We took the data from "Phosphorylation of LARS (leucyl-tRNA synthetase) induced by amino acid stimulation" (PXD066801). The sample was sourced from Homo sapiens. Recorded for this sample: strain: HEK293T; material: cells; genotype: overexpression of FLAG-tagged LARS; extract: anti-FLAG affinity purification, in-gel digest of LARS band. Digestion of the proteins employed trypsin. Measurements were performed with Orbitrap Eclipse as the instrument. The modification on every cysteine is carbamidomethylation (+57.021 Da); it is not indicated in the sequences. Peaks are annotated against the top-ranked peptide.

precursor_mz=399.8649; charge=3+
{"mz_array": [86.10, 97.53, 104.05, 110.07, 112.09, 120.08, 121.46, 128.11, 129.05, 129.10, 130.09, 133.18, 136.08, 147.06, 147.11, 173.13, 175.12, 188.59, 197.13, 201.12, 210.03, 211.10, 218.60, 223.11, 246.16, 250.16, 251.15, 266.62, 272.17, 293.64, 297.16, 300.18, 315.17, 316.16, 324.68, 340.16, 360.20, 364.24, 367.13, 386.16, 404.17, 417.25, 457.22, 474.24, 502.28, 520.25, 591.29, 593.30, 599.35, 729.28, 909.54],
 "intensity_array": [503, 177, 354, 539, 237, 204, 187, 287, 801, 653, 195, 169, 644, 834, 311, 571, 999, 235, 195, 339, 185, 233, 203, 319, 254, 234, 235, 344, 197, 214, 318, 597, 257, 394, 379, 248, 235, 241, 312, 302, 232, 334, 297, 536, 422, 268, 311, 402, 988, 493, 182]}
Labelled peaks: [(86.10, "L/I immonium"), (104.05, "M immonium"), (110.07, "H immonium"), (112.09, "R-17 immonium"), (175.12, "y1"), (246.16, "y2"), (297.16, "b5^2"), (360.20, "y3"), (364.24, "b3"), (367.13, "int. HND"), (457.22, "y4-17"), (474.24, "y4"), (593.30, "b5")]
ID: LLHNDMNNAR (0.99)
Modifications: none
Formula: C48H80N18O16S
Precursor error: +0.7 ppm
Matched intensity: 28%
Bond coverage: 6 of 9
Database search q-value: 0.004
Protein match: COP9 signalosome complex subunit 8 (COPS8, Q99627)
Residues: 45-54
Protein's organism: Homo sapiens
Measured neutral mass: 1196.573 Da
Termini: one end was not made by the enzyme